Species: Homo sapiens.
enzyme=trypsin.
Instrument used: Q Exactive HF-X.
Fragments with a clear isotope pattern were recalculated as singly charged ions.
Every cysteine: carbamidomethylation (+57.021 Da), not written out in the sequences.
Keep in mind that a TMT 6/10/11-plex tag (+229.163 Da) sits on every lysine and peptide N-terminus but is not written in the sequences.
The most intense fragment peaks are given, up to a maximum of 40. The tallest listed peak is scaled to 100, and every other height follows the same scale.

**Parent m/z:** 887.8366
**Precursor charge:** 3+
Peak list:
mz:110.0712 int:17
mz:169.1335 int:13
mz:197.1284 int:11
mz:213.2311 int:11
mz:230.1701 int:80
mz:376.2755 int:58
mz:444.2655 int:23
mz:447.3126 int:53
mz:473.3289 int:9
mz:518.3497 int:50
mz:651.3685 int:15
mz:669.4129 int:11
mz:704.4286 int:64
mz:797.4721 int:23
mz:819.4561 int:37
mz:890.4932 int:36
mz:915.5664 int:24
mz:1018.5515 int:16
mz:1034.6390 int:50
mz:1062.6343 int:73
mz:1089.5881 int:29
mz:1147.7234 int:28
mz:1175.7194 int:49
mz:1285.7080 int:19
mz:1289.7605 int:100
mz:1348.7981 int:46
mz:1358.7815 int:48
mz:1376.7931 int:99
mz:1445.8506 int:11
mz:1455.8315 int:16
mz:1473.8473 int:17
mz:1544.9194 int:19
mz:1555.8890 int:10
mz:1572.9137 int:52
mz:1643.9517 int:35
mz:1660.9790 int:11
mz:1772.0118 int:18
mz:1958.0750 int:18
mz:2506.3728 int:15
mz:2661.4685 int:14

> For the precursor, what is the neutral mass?
The neutral mass is 2660.488 Da, from (m/z − 1.00728) × 3.

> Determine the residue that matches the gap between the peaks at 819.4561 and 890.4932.
Gap: 71.0371 | Match: alanine (A) | Residue mass: 71.0371

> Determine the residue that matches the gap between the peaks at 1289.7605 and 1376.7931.
The residue matching the gap of 87.0326 is serine (S), residue mass 87.0320.

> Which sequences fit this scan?
VDKNFINSPVAQADWAAK
Chance of being right: 99%

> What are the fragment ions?
1289.7605 → b7
1376.7931 → b8
230.1701 → cleaved tag
1062.6343 → b5
704.4286 → y4
376.2755 → y1
447.3126 → y2
1572.9137 → b10
518.3497 → y3
1034.6390 → a5
1175.7194 → b6
1358.7815 → b8-H2O
1348.7981 → a8
819.4561 → y5
890.4932 → y6
1643.9517 → b11
1089.5881 → y8
1147.7234 → a6
915.5664 → b4
444.2655 → b2
1285.7080 → y10
1544.9194 → a10
1772.0118 → b12
1958.0750 → b14
1473.8473 → b9
1455.8315 → b9-H2O
1018.5515 → y7
169.1335 → PV-CO internal
1445.8506 → a9
197.1284 → PV internal
1555.8890 → b10-NH3

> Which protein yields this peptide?
Myosin-11 (MYH11, P35749), residues 16 to 33.

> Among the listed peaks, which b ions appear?
b2, b4, b5, b6, b7, b8, b9, b10, b11, b12 and b14.

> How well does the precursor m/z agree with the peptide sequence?
The theoretical m/z is 887.8371, which gives an error of -0.6 ppm.

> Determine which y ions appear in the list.
y1, y2, y3, y4, y5, y6, y7, y8 and y10.